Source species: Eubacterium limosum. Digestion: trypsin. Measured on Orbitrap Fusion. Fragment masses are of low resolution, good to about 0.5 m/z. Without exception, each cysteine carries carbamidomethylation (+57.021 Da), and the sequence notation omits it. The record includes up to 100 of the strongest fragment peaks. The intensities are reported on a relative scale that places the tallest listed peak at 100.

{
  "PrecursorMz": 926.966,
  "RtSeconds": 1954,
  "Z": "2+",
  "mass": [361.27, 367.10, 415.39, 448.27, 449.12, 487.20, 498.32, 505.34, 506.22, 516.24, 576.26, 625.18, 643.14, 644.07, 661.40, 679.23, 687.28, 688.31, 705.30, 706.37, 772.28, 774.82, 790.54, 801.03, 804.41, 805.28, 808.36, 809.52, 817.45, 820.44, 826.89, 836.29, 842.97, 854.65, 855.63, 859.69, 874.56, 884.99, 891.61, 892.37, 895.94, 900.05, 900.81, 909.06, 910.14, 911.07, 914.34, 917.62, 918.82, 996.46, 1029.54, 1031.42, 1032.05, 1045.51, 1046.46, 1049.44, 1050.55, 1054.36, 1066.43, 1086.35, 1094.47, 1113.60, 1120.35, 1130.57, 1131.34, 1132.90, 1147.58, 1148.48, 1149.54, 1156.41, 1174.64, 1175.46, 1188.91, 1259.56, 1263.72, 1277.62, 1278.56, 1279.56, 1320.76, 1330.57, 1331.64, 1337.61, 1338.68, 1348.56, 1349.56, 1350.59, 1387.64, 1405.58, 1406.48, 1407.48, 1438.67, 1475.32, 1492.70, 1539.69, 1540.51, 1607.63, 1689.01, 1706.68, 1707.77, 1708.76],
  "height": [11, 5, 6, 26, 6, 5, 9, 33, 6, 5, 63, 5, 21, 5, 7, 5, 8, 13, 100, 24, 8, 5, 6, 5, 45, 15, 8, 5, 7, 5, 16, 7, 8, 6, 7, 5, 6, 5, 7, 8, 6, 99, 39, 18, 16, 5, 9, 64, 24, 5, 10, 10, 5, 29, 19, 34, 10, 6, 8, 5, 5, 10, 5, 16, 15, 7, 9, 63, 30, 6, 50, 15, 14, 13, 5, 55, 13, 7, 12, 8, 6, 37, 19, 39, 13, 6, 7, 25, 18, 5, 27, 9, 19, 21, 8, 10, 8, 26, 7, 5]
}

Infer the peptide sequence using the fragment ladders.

The 2+ precursor ion, m/z 926.966, has neutral mass 1851.917 Da.

y ions, from the C-terminus, starting at water plus a proton (19.018):
y? 361.27: +342.25 = maybe R + W; order not shown
y? 448.27: +87.00 = S
y? 505.34: +57.07 = G
y? 576.26: +70.92 = A
y? 705.30: +129.04 = E
y? 804.41: +99.11 = V
y? 1045.51: +241.10 = maybe K/Q + L/I; order not shown
y? 1174.64: +129.13 = E
y? 1337.61: +162.97 = Y
y? 1438.67: +101.06 = T
y? 1539.69: +101.02 = T
Difference between MH+ and the last y ion: 313.23 = a gap, not read here

For the b series, read from the N-terminus and start from a proton (1.007):
b? 516.24: +515.23 = a gap, not read here
b? 679.23: +162.99 = Y
b? 808.36: +129.13 = E
b? 1049.44: +241.08 = maybe K/Q + L/I; order not shown
b? 1148.48: +99.04 = V
b? 1277.62: +129.14 = E
b? 1348.56: +70.94 = A
b? 1405.58: +57.02 = G
b? 1492.70: +87.12 = S
b? 1607.63: +114.93 = D
b? 1706.68: +99.05 = V
Whole peptide (MH+, less water) minus the last b ion: 128.23 = K/Q

Together the steps give [313.23 Da]TTYE[241.08 Da]VEAGSDV(K/Q), with each open stretch written as its mass.

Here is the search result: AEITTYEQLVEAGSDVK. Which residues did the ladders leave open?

AEI accounts for the 313.23 gap (calc. 313.164).
QL accounts for the 241.08 gap (calc. 241.143).
The peptide's calculated mass is 1851.910 Da.

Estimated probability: 99%
Peak annotations:
705.30,y(7)
576.26,y(6)
1148.48,b(10)
1277.62,b(11)
1174.64,y(11)
804.41,y(8)
1348.56,b(12)
1337.61,y(12)
1049.44,b(9)
505.34,y(5)
1149.54,b(10) 13C
1045.51,y(10)
1438.67,y(13)
448.27,y(4)
1706.68,b(16)
1405.58,b(13)
706.37,y(7) 13C
1539.69,y(14)
1046.46,y(10) 13C
1338.68,y(12) 13C
1492.70,b(14)
1406.48,b(13) 13C
826.89,y(15)++
1130.57,b(10)-H2O
805.28,y(8) 13C
1175.46,y(11) 13C
1349.56,b(12) 13C
1278.56,b(11) 13C
1259.56,b(11)-H2O
688.31,y(7)-NH3
361.27,y(3)
1031.42,b(9)-H2O
1607.63,b(15)
1050.55,b(9) 13C
498.32,b(5)-H2O
687.28,y(7)-H2O
1540.51,y(14) 13C
808.36,b(7)
1330.57,b(12)-H2O
1707.77,b(16) 13C
661.40,b(6)-H2O
891.61,y(16)++
1387.64,b(13)-H2O
449.12,y(4) 13C
506.22,y(5) 13C
679.23,b(6)
487.20,y(5)-H2O
516.24,b(5)
809.52,b(7) 13C